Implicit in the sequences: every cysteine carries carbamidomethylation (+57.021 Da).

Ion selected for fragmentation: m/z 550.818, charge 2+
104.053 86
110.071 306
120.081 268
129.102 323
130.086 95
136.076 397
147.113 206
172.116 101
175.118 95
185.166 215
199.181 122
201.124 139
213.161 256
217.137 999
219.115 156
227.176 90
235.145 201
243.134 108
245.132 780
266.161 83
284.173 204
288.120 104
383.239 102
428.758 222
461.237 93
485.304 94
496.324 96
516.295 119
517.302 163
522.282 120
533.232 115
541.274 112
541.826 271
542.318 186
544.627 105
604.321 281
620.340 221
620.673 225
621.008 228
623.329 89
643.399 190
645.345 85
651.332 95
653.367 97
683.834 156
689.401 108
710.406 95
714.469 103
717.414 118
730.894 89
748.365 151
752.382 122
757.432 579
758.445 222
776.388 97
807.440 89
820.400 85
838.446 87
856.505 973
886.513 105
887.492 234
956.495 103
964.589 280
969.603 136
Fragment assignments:
217.137,a2
856.505,y7
245.132,b2
757.432,y6
129.102,y1-H2O
110.071,imm. H
120.081,imm. F
213.161,internal LV
428.758,y7 2+
185.166,internal LV-CO
147.113,y1
284.173,y2
643.399,y5
969.603,y8
383.239,y3
496.324,y4
130.086,y1-NH3
485.304,y8 2+
104.053,imm. M
266.161,y2-H2O
Top candidate: MLVNFIVHK
Confidence in the match: secure, 99%
PTMs: none; Formula: C52H85N13O11S; Intensity explained: 49%; Bonds covered: 8 of 8; Precursor neutral mass: 1099.621 Da; Order not shown by the fragments: none

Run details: Sample conditions: run type: standard. MS/MS fragmentation: HCD. These are synthetic peptides, not a digest.